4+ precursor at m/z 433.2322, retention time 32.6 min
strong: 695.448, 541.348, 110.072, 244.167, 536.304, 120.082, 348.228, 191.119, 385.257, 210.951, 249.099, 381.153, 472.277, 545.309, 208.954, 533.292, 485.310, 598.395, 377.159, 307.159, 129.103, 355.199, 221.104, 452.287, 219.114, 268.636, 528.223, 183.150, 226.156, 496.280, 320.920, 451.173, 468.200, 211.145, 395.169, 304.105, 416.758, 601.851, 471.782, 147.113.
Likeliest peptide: DQHFLEQHPLLQPK
Probability correct: 99%
Modifications: none | Chemical formula: C79H120N22O22 | Calculated mass: 1728.8948 Da | Error: +2.9 ppm | Intensity explained: 64% | Bond coverage: 10 of 13 | Organism: Homo sapiens | Observed mass: 1728.900 Da | Stretches of unproven order: D1-Q2, E6-Q7, L11-Q12
Ions assigned: immonium H at 110.07, immonium F at 120.08, y1-H2O at 129.10, y1 at 147.11, internal PL-CO at 183.15, internal PL at 211.15, y2-H2O at 226.16, y2 at 244.17, y6^2+ at 348.23, y3-NH3 at 355.20, internal EQH-H2O at 377.16, b3 at 381.15, internal EQH at 395.17, y7^2+ at 416.76, internal PLLQ at 452.29, y8-NH3^2+ at 472.28, y4 at 485.31, y12^3+ at 496.28, b4 at 528.22, y9-H2O^2+ at 536.30, y9^2+ at 545.31, y5 at 598.40, y10^2+ at 601.85, y6 at 695.45

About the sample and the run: This sample is of Homo sapiens origin. Protease for the digest: trypsin. Frag. method: HCD.